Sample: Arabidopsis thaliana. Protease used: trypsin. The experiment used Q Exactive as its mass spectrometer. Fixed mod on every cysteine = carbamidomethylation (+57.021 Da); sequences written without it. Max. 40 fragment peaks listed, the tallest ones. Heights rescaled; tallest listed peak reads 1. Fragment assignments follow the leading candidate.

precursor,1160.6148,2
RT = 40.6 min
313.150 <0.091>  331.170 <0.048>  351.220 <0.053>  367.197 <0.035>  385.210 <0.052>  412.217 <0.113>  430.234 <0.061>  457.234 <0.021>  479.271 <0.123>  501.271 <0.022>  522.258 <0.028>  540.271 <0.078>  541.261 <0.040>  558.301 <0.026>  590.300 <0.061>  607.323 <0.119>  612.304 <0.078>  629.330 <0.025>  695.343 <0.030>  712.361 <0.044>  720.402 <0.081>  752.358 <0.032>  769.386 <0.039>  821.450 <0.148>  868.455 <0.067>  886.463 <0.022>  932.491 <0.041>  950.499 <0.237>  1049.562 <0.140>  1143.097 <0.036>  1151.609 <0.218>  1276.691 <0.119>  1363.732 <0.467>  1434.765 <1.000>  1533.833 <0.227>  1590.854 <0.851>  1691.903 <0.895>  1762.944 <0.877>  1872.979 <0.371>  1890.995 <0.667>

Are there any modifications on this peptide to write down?
Nope.

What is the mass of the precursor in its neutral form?
2319.215 Da, calculated as (m/z − 1.00728) × 2.

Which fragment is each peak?
- y5, 479.271
- y6, 607.323
- y7, 720.402
- y8, 821.450
- y9, 950.499
- y10, 1049.562
- y12, 1276.691
- y13, 1363.732
- y14, 1434.765
- y15, 1533.833
- y16, 1590.854
- y17, 1691.903
- y18, 1762.944
- y19, 1890.995
- b4, 430.234
- b6, 629.330
- b9, 886.463
- y6-NH3, 590.300
- y9-H2O, 932.491
- y19-H2O, 1872.979
- b3-H2O, 313.150
- b4-H2O, 412.217
- b5-H2O, 540.271
- b5-NH3, 541.261
- b6-NH3, 612.304
- b7-H2O, 712.361
- b8-H2O, 769.386
- b9-H2O, 868.455
- precursor-H2O++, 1151.609

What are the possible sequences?
QTTVQATGVASNLVETIQGAGFK, probability 99%

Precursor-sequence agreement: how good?
By calculation the m/z is 1160.6108, which means an error of +3.4 ppm.

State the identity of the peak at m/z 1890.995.
That peak, m/z 1890.995, is y19: the last 19 residues (QATGVASNLVETIQGAGFK), charge 1+.

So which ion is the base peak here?
Identity of m/z 1434.765: y14 - the last 14 residues (ASNLVETIQGAGFK), charge 1+.